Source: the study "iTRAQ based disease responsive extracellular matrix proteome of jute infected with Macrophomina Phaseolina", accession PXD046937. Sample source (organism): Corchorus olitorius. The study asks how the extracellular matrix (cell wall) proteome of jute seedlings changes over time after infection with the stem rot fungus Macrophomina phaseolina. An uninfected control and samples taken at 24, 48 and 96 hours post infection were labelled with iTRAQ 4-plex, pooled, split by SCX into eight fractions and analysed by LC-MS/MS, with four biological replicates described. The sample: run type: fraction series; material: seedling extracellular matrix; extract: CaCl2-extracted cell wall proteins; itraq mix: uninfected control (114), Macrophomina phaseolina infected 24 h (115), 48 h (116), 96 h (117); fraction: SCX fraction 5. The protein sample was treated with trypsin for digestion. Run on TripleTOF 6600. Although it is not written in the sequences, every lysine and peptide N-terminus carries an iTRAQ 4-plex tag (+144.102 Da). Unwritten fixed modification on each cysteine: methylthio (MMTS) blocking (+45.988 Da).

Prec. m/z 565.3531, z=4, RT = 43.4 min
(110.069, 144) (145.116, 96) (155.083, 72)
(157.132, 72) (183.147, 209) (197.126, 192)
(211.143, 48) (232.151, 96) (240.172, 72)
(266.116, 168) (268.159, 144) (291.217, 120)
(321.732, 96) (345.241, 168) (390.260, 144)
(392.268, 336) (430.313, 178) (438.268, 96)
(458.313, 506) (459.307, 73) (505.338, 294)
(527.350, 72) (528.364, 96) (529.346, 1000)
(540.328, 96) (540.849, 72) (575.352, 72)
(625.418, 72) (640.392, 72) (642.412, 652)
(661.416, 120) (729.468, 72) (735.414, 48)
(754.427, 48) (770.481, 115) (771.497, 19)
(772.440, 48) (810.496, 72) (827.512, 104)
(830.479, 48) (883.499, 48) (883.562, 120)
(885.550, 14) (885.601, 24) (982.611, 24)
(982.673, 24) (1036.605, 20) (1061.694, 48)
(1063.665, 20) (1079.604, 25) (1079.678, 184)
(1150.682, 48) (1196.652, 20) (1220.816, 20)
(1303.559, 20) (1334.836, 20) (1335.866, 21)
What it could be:
* SLLALQGPLAAPVLQHLTK 99%
Calculated monoisotopic mass: 2257.3766 Da
Protein match: Aminomethyltransferase (COLO4_31797, A0A1R3H3A5)
Organism: Corchorus olitorius
Fragment matches: 110.069 is immonium H; 155.083 is internal-GP; 183.147 is internal-PL-CO; 197.126 is internal-PV; 211.143 is internal-PL; 291.217 is y1; 392.268 is y2; 430.313 is a3; 438.268 is internal-PVLQ; 458.313 is b3; 505.338 is y3; 529.346 is b4; 540.328 is y8²⁺; 642.412 is b5; 770.481 is b6; 771.497 is b6 M+1; 810.496 is b7-NH3; 827.512 is b7; 883.562 is y6; 982.611 is y7; 1061.694 is y8-H2O; 1079.678 is y8; 1150.682 is y9; 1334.836 is y11